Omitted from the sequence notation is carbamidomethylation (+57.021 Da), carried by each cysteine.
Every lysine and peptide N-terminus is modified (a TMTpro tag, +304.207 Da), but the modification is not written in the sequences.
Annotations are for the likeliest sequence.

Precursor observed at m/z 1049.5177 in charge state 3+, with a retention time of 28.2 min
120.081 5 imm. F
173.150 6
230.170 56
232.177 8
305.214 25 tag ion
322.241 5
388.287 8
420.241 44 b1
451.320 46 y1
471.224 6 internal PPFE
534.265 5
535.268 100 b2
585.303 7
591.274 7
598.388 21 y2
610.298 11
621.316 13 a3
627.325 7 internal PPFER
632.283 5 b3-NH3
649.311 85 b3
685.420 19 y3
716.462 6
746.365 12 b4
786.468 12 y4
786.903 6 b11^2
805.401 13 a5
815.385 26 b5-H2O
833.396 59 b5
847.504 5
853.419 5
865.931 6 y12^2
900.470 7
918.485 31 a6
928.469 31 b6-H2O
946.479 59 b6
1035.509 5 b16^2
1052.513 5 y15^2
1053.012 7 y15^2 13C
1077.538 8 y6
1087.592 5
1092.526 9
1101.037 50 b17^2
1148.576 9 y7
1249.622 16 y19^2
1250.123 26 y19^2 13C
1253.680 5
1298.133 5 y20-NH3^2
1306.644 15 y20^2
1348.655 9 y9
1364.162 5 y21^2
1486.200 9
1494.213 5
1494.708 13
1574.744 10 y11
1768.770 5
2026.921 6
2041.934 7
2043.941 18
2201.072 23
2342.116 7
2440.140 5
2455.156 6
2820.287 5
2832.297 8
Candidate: DDNPSLPPFERPEAEAMCTSFK, 0.99
Mods: only the fixed ones; Chemical formula: C125[13C]14H214N30[15N]4O44S2; Mass error: -1.0 ppm; Intensity explained: 75%; Source protein: Albumin (Alb, P07724); Location: 131-152; Organism: Mus musculus; Measured neutral mass: 3145.531 Da

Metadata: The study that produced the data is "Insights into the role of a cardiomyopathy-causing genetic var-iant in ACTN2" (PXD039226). The biological material was derived from Mus musculus. Experimental condition: strain: C57BL/6J; material: embryonic heart ventricle; time: embryonic day 15.5; multiplexed genotypes: wild type and homozygous Actn2 p.Met228Thr (6 each). The digesting enzyme was trypsin. Mass spectrometer used: Q Exactive HF.